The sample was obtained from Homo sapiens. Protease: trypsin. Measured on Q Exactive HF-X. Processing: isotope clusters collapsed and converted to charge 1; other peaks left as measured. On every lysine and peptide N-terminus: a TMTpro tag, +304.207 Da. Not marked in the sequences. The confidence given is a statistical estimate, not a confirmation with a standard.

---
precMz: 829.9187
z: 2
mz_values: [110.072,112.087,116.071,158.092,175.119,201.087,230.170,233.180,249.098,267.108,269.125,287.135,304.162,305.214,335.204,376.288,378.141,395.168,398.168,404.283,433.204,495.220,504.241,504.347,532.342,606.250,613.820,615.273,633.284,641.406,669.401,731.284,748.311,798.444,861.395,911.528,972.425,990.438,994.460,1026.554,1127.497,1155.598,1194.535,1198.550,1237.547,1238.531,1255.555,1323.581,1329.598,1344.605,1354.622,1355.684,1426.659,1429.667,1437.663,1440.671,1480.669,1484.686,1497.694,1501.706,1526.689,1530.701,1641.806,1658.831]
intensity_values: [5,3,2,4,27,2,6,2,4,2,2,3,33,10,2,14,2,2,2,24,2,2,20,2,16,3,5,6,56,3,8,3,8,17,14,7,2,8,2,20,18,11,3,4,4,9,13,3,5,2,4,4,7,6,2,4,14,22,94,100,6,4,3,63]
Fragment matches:
- 110.07: imm H
- 112.09: imm R-NH3
- 158.09: y1-NH3
- 175.12: y1
- 201.09: int EA
- 249.10: int HE-H2O
- 267.11: int HE
- 287.14: y2-NH3
- 304.16: y2
- 305.21: cleaved tag
- 376.29: a1
- 395.17: int QHE
- 404.28: b1
- 433.20: y3
- 495.22: int HELD
- 504.24: y4
- 504.35: a2
- 532.34: b2
- 613.82: b8++
- 615.27: y5-H2O
- 633.28: y5
- 641.41: a3
- 669.40: b3
- 731.28: y6-NH3
- 748.31: y6
- 798.44: b4
- 861.40: y7
- 911.53: b5
- 972.43: y8-H2O
- 990.44: y8
- 1026.55: b6
- 1127.50: y9
- 1155.60: b7
- 1237.55: y10-H2O
- 1238.53: y10-NH3
- 1255.56: y10
- 1355.68: b9
- 1658.83: parent
Match: VQHELDEAEER
Estimated probability: 99%
Runners-up: none
Mods: only the fixed ones
Monoisotopic mass: 1657.8232 Da
Bond coverage: 10 of 10
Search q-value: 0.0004